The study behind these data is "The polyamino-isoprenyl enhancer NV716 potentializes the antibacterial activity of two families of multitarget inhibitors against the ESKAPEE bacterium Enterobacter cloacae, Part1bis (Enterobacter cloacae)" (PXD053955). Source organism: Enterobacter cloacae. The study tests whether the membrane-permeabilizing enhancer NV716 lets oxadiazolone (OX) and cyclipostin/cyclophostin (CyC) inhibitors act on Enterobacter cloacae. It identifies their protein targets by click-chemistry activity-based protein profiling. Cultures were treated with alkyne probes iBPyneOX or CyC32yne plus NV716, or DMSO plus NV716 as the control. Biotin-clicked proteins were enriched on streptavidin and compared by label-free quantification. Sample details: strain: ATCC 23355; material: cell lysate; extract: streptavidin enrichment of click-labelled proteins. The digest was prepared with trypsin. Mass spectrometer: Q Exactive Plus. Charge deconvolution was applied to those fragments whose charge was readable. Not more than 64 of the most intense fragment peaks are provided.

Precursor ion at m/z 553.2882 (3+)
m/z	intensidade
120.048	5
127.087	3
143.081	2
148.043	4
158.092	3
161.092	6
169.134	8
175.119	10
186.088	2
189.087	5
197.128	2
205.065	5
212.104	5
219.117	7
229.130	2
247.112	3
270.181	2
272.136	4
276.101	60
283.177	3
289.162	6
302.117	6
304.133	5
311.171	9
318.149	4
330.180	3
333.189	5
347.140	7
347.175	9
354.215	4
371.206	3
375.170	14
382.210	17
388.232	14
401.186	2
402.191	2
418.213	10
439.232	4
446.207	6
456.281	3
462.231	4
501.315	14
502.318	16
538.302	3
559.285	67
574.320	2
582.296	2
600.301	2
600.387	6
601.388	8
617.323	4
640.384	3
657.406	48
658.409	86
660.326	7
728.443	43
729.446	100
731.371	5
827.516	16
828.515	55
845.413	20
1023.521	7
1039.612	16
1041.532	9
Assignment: TSTGK(carb)VPVNATPESAR
How sure: 0.80
Next best: (carb)-TSTGKVPVNATPESAR (confidence 0.05)
Measured neutral mass: 1656.843 Da
Identified fragments for the leading candidate: y1 +R = 175.119, y3 +SA = 333.189, y4 +E = 462.231, y5 +P = 559.285, y6 +T = 660.326, y7 +A = 731.371, y8 +N = 845.413, y10 +PV = 1041.532, b2 +TS = 189.087, b6 = 617.323, y1-NH3 = 158.092, y2-NH3 = 229.130, y10-H2O = 1023.521, b6-NH3 = 600.301, a2 = 161.092